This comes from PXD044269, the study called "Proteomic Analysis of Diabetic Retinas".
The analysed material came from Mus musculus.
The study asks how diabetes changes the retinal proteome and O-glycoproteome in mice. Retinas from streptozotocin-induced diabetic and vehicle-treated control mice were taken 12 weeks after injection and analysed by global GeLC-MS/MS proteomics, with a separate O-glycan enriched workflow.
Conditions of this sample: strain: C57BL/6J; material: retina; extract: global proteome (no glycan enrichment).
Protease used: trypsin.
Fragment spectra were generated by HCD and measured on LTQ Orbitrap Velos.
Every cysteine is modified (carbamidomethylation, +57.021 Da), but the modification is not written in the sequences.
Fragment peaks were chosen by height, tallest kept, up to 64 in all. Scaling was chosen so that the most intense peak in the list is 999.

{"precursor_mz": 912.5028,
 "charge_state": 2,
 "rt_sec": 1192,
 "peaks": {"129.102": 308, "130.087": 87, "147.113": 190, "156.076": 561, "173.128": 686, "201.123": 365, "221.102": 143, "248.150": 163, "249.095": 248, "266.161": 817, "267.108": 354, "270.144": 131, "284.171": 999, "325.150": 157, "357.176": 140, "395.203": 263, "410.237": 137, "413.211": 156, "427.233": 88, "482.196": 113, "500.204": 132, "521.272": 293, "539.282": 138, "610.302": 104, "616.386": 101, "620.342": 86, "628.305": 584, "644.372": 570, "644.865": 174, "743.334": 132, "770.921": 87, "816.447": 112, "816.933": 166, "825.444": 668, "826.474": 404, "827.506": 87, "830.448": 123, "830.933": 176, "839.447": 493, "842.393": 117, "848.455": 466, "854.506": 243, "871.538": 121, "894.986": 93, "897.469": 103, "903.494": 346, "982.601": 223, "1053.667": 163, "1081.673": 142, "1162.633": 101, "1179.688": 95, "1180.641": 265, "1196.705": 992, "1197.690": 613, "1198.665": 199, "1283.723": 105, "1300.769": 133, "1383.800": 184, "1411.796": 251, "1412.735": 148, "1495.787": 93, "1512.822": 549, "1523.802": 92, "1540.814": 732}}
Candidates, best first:
1. SLSSLRPIKVDSQEHK, 99%
Mods: none; Elemental formula: C78H134N24O26; Monoisotopic mass: 1822.9901 Da; Precursor mass error: +0.5 ppm; Intensity explained: 62%; Peptide ends: one end was not made by the enzyme; Residues whose order the peaks leave open: S1-L2, S3-R6, P7-I8
Fragment ions:
284.171	y(2)
1196.705	b(11)
266.161	y(2)-H2O
1540.814	b(14)
173.128	a(2)
628.305	y(5)
644.372	b(6)
839.447	b(15)(2+)
201.123	b(2)
267.108	int(EH)
903.494	precursor-H2O(2+)
129.102	y(1)-H2O
1180.641	y(10)
395.203	y(3)-H2O
1411.796	b(13)
854.506	b(8)
982.601	b(9)
147.113	y(1)
1383.800	a(13)
830.933	b(15)-NH3(2+)
413.211	y(3)
1081.673	b(10)
357.176	b(4)-H2O
743.334	y(6)
270.144	b(3)-H2O
830.448	b(15)-H2O(2+)
842.393	y(7)
482.196	int(SQEH)
1283.723	b(12)
610.302	y(5)-H2O
1162.633	y(10)-H2O
1179.688	b(11)-NH3
1523.802	b(14)-NH3
770.921	b(14)(2+)
130.087	y(1)-NH3